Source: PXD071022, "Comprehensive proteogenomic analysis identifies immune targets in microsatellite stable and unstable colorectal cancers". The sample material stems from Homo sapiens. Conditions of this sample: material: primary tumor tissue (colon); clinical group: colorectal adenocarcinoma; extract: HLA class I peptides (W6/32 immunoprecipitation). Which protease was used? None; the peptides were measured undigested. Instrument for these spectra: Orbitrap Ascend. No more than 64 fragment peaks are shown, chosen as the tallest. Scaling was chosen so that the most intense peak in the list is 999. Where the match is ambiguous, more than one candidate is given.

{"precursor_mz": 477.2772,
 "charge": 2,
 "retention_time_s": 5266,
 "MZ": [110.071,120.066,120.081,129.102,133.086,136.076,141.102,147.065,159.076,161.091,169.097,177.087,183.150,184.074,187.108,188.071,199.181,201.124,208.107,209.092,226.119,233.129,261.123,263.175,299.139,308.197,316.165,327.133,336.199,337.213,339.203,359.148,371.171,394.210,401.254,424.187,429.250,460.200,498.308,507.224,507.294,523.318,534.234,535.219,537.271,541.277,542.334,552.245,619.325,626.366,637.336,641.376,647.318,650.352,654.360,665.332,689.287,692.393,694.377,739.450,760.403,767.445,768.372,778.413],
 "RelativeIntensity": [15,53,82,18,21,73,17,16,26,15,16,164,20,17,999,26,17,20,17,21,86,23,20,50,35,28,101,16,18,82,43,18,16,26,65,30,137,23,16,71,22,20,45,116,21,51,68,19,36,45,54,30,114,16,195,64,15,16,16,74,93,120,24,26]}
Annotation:
| m/z | ion |
|---|---|
| 187.11 | y2 |
| 339.20 | b3 |
| 507.29 | b5 |
| 654.36 | b6 |
| 767.45 | b7 |
| 169.10 | y2-H2O |
| 429.25 | y4-H2O |
| 637.34 | b6-NH3 |
| 183.15 | a2 |
| 626.37 | a6 |
| 739.45 | a7 |
| 316.17 | int(PAF) |
| 394.21 | int(PQPA) |
| 541.28 | int(PQPAF) |
| 120.08 | F immonium |
Top candidate: LPQPAFIPA
Probability: 95%
PTMs: none
Matched intensity: 52%
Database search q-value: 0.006
Measured neutral mass: 952.540 Da
Stretches of unproven order: L1-Q3, P4-A5, P8-A9